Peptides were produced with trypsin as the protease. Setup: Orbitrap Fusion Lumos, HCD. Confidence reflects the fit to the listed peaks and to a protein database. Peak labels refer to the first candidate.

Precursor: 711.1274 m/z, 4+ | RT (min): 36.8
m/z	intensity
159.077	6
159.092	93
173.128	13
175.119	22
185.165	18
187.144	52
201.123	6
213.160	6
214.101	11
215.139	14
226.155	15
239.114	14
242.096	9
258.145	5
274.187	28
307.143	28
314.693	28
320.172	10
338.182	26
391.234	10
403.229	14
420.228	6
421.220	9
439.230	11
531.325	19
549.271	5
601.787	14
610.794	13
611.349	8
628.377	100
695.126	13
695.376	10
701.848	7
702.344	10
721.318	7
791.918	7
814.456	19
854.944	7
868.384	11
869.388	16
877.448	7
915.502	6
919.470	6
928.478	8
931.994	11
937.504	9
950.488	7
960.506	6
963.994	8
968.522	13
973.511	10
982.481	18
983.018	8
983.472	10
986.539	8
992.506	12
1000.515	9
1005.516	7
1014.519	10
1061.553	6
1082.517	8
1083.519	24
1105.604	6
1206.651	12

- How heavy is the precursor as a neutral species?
  Take the m/z, subtract 1.00728, multiply what remains by 4, and you get 2840.480 Da.

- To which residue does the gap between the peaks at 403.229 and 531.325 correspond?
  A difference of 128.096 is observed; it matches lysine (K), residue mass 128.095.

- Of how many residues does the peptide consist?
  23 residues.

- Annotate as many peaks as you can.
  159.077 [internal SA] | 159.092 [immonium W] | 175.119 [y1] | 185.165 [a2] | 187.144 [internal TL-CO] | 213.160 [b2] | 215.139 [internal TL] | 226.155 [internal PK] | 258.145 [internal KE] | 274.187 [y2] | 314.693 [y5++] | 403.229 [y3] | 531.325 [y4] | 628.377 [y5] | 695.126 [p-CH4SO++++] | 695.376 [p-CH4SO++++ isotope] | 791.918 [b13++] | 814.456 [y6] | 915.502 [y7] | 919.470 [b15-H2O++] | 928.478 [b15++] | 937.504 [b8] | 963.994 [b16++] | 968.522 [y8-H2O] | 986.539 [y8] | 1005.516 [b17-H2O++] | 1014.519 [b17++]

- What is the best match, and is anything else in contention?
  IVDQIRPDRQTLM[Oxidation]WSATWPKEVR, 99%
Looks chimeric with: SLHTLFGDELC[Carbamidomethyl]K [z=2] - 201.123 [b2] | 307.143 [y2] | 338.182 [b3] | 420.228 [y3] | 439.230 [b4] | 549.271 [y4] | 721.318 [y6] | 868.384 [y7] | 1082.517 [y9]